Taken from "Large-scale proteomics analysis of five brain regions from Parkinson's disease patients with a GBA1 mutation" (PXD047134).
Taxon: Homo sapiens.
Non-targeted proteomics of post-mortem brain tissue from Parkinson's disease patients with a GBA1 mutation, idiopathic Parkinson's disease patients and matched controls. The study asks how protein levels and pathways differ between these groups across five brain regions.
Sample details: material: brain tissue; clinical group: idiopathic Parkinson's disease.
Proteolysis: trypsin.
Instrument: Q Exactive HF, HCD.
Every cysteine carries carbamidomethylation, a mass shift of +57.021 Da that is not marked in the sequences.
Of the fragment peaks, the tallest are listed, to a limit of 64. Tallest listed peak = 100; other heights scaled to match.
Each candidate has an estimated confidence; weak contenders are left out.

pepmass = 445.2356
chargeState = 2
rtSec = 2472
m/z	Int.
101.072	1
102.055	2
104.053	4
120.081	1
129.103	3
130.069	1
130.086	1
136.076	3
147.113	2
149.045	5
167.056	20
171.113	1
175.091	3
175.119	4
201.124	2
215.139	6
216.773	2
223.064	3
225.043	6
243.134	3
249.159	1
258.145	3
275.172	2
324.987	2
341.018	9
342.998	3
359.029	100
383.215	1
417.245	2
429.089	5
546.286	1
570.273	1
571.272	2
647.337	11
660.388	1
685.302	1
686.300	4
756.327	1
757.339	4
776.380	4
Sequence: LETEIER
Probability: 90%
Modifications: none
Share of listed intensity explained: 14%
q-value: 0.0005
Measured neutral mass: 888.457 Da
Residues the ladder does not order: I5-E6
Fragment ions: E immonium 102.06 | y1 175.12 | a2 215.14 | b2 243.13 | y3 417.25 | y4 546.29 | y5 647.34 | y6 776.38